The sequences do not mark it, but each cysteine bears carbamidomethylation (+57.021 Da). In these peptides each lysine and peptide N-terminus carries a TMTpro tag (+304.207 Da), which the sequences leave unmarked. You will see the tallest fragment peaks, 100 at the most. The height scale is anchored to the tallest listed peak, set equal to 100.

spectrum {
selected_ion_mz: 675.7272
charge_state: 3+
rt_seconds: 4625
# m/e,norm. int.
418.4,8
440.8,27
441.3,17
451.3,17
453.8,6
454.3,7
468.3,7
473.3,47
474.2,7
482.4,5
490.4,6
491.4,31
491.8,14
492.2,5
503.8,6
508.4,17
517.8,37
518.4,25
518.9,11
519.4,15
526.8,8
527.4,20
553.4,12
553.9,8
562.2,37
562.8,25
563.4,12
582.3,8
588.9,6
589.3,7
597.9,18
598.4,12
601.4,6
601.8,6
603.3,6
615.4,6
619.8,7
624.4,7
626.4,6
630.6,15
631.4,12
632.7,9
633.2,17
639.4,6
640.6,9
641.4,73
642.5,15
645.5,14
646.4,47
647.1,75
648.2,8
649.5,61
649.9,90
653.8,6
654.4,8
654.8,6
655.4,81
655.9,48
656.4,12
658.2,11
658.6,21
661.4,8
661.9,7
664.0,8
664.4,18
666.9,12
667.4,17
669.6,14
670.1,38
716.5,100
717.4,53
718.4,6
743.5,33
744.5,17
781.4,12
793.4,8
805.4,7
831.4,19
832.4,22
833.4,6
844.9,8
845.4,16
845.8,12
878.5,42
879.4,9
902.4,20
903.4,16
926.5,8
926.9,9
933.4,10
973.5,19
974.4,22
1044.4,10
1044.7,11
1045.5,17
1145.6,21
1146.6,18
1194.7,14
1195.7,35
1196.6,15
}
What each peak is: b_5^2 = 440.8, y_4 = 490.4, b_6^2 = 491.4, b_7^2 = 526.8, b_8^2 = 562.2, b_9^2 = 597.9, b_3 = 630.6, b_10-H2O^2 = 646.4, b_10^2 = 655.4, parent-H2O^3 = 670.1, y_6 = 716.5, y_6 13C = 717.4, b_4 = 743.5, b_4 13C = 744.5, y_7 = 831.4, y_8 = 902.4, y_9 = 973.5, y_10 = 1044.4, y_11 = 1145.6, y_11 13C = 1146.6, b_9 = 1194.7
Proposed peptide: VLLLHTAAADPETLTR
Probability: 0.99
Elemental formula: C84[13C]7H154N22[15N]2O27 | Intensity explained: 33% | Bond coverage: 9 of 15 | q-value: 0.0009 | Source protein: Sugar phosphate isomerase/epimerase (KY5_6936, A0A291QKF3) | Residues: 77-92 | Organism: Streptomyces formicae | Order taken from the database: V1-L3, P11-E12, T13-R16

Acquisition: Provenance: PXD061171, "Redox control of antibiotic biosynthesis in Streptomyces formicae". The sample under study is from Streptomyces formicae. Experimental condition: material: whole-cell biomass; medium: SFM agar; time: 5 days growth. Enzyme used for proteolysis: trypsin. MS/MS on Orbitrap Eclipse, fragmentation by CID. Expect fragment mass errors of up to 0.5 m/z.